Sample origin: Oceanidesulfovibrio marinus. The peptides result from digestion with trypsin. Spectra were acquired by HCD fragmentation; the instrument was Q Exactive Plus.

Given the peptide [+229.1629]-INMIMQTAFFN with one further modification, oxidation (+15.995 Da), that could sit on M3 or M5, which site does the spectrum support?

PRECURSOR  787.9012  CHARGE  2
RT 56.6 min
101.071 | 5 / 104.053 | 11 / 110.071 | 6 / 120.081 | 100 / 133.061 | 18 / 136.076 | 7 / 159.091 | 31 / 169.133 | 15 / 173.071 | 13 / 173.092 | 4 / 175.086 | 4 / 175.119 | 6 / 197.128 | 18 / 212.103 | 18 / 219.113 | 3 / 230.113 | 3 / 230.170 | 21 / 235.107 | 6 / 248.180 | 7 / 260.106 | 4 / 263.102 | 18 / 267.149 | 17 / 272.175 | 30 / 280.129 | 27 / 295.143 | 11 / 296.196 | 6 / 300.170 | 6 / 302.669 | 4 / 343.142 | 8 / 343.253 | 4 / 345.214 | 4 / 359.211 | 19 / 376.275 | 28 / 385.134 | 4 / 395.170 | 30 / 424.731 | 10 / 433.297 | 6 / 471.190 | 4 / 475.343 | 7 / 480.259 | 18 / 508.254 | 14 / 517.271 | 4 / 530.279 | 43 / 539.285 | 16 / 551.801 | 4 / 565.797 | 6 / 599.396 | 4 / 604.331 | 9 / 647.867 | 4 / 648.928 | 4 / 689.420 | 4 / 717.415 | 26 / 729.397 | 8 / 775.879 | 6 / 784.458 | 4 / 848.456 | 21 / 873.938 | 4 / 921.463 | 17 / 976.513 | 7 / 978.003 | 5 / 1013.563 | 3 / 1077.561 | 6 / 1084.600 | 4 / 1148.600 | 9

The site that agrees with b3 at 604.331 and b4 at 717.415 is M3 and not M5. The modified residue is M3: [+229.1629]-INM[+15.9949]IMQTAFFN.

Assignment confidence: very strong
Peak annotations: 101.07 imm Q, 104.05 imm M, 120.08 imm F, 133.06 y1, 230.17 intact tag, 263.10 y2-NH3, 280.13 y2, 343.25 b1, 604.33 b3, 689.42 a4, 717.42 b4, 784.46 b5-CH4SO, 848.46 b5, 976.51 b6, 1013.56 b7-CH4SO, 1077.56 b7, 1084.60 b8-CH4SO, 1148.60 b8